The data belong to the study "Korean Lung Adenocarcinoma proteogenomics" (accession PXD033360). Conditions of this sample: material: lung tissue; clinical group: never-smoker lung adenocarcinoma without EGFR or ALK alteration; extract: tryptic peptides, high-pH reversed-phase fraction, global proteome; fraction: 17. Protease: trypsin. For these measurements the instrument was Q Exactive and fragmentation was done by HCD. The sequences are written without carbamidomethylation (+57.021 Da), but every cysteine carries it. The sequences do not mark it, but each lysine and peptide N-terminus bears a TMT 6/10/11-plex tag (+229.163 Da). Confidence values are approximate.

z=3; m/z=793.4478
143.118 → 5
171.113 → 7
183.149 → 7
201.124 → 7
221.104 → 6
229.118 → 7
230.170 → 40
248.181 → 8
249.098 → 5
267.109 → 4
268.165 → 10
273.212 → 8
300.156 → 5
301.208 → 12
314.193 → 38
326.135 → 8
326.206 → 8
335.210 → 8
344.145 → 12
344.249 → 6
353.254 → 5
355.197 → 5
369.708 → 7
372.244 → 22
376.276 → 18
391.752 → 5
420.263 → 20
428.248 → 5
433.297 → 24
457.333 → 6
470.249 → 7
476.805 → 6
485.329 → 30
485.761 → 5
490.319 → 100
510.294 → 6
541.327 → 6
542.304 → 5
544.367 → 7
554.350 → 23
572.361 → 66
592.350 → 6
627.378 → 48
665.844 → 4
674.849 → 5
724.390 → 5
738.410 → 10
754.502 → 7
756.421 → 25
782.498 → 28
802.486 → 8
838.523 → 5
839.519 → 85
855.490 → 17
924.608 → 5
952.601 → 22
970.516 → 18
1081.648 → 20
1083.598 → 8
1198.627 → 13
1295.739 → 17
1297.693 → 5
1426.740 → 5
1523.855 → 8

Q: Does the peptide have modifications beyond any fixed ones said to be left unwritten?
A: None to report.

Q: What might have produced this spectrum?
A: AALSPLGIEVDIDVEHGGK (0.99)

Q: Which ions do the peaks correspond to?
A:
y1 +K	376.276
y2 +G	433.297
y3 +G	490.319
y4 +H	627.378
y4(2+)	314.193
y5 +E	756.421
y6 +V	855.490
y6(2+)	428.248
y7 +D	970.516
y7(2+)	485.761
y8 +I	1083.598
y8(2+)	542.304
y9 +D	1198.627
y10 +V	1297.693
y11 +E	1426.740
b1 +A	301.208
b2 +A	372.244
b3 +L	485.329
b4 +S	572.361
b6 +PL	782.498
b7 +G	839.519
b8 +I	952.601
b9 +E	1081.648
b11 +VD	1295.739
b13 +ID	1523.855
y5-18	738.410
y5-18(2+)	369.708
b4-18	554.350
a1	273.212
a2	344.249
a3	457.333
a4	544.367
a6	754.502
a8	924.608
internal LG-28	143.118
internal LG	171.113
internal LS	201.124
internal EV	229.118
internal EH-18	249.098
internal EH	267.109
internal PLG	268.165
internal GIE	300.156
internal EVD-18	326.135
internal EVD	344.145
internal SPLG	355.197
internal PLGIE	510.294
intact tag	230.170

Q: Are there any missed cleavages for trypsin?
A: Zero.

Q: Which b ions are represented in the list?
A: b1, b2, b3, b4, b6, b7, b8, b9, b11 and b13.

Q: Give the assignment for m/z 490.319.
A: m/z 490.319 = y3; the last 3 residues (GGK), charge 1+.

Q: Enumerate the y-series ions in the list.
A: y1, y2, y3, y4, y5, y6, y7, y8, y9, y10 and y11.